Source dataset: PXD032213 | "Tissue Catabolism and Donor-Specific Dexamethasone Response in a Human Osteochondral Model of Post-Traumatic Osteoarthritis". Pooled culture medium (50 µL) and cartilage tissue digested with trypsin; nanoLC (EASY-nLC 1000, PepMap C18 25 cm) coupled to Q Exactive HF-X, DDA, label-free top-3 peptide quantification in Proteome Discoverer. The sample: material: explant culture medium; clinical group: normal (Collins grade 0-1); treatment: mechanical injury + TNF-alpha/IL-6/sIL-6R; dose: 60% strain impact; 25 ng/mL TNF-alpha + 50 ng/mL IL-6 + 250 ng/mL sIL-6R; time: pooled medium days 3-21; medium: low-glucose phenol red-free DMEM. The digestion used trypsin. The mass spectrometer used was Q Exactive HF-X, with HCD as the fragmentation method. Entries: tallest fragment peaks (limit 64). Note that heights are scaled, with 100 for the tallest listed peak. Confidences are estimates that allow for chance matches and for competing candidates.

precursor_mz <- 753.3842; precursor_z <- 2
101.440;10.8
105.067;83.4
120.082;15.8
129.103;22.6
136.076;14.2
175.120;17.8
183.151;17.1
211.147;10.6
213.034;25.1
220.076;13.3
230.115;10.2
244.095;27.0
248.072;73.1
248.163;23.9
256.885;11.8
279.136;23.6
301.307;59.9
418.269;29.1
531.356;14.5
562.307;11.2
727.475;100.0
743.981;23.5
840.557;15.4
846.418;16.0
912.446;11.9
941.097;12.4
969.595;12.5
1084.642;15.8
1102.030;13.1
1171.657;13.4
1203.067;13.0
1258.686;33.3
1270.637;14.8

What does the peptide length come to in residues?
The peptide is 14 residues long.

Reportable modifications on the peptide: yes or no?
The answer is yes: carbamidomethylation on C2.

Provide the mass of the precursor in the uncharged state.
Multiplying (m/z − 1.00728) by 2 gives a neutral mass of 1504.754 Da.

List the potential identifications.
SC(+57.02)SSDELPVLGLTK - very strong, 99%

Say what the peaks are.
y1-18: 129.103
internal LP-28: 183.151
internal LP: 211.147
a2: 220.076
b2: 248.072
y2: 248.163
y4: 418.269
y5: 531.356
y7: 727.475
y8: 840.557
y9: 969.595
y10: 1084.642
y11: 1171.657
y12: 1258.686

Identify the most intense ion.
The peak at m/z 727.475 is the ion y7, which here means the last 7 residues (PVLGLTK), charge 1+.

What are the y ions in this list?
y2, y4, y5, y7, y8, y9, y10, y11 and y12.